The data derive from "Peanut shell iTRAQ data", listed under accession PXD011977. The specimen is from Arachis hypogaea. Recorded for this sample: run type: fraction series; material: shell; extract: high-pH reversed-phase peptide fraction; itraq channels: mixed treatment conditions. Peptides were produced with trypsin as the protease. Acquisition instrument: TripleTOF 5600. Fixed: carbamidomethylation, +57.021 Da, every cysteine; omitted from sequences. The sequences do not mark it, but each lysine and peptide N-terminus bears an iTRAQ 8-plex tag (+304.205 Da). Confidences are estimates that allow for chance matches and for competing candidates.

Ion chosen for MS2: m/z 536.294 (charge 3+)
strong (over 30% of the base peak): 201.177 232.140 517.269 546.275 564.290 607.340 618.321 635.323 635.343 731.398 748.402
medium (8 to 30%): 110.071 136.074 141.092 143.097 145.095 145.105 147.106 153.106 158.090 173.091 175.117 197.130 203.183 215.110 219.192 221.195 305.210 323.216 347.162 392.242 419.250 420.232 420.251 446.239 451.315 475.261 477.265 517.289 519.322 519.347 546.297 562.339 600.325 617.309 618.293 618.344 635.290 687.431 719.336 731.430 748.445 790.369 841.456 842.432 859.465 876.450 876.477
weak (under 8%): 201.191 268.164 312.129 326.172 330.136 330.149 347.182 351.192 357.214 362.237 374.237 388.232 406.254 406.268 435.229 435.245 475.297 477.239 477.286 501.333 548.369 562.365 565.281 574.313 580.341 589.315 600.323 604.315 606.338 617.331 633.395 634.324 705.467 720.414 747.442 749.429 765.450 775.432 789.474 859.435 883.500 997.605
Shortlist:
- DGSALQLTAVDGR (0.99)
Chemical formula: C60[13C]7H115N20[15N]O24
Theoretical neutral mass: 1605.8629 Da
Share of listed intensity explained: 46%
Explained peaks:
145.095: int. TA-CO
158.090: y1-NH3
173.091: int. TA
175.117: y1
215.110: y2-NH3
232.140: y2
305.210: intact tag
330.136: y3-NH3
347.162: y3
392.242: a1
420.232: b1
446.239: y4
477.265: b2
517.269: y5
546.275: b3-H2O
564.290: b3
617.309: b4-H2O
618.321: y6
635.323: b4
720.414: a5
731.398: y7
748.402: b5
841.456: y8-H2O
842.432: y8-NH3
859.435: b6-NH3
859.465: y8
876.477: b6